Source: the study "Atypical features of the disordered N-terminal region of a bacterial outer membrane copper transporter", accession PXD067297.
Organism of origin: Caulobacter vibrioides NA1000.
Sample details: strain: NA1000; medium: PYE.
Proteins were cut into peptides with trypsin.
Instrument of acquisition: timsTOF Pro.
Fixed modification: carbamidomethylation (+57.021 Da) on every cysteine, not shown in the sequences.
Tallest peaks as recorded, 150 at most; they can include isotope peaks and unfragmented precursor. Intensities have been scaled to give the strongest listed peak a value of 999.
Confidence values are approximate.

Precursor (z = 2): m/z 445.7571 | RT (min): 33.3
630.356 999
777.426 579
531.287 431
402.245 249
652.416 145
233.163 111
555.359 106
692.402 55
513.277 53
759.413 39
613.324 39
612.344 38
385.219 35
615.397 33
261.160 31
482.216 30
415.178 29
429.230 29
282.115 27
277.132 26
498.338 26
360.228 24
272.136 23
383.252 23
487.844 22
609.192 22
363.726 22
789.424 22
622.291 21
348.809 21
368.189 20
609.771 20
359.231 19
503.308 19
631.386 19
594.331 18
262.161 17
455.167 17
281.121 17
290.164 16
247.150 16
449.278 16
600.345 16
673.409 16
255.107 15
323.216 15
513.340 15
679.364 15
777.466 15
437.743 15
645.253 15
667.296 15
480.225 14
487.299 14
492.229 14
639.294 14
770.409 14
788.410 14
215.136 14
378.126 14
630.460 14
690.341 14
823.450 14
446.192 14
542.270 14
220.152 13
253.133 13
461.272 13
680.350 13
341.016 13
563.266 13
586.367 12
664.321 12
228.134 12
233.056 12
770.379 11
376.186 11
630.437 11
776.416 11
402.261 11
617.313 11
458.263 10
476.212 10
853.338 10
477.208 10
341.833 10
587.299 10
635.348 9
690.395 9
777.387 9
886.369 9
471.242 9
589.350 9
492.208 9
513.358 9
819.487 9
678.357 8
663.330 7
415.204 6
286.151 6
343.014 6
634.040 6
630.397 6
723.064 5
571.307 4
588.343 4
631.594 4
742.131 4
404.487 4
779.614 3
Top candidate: LFVELNR (almost certain, 98%)
Molecular formula: C41H67N11O11; Calculated mass: 889.5022 Da; Intensity explained: 63%; Bond coverage: 4 of 6; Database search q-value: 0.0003; Organism: Caulobacter vibrioides; Precursor neutral mass: 889.500 Da; Order not fixed by the main ion series: L5-R7
Annotated peaks: 228.134 [int LN], 233.163 [a_2], 261.160 [b_2], 272.136 [y_2-NH3], 360.228 [b_3], 376.186 [int FVE], 385.219 [y_3-NH3], 402.245 [y_3], 513.277 [y_4-H2O], 531.287 [y_4], 612.344 [y_5-H2O], 613.324 [y_5-NH3], 630.356 [y_5], 759.413 [y_6-H2O], 777.426 [y_6]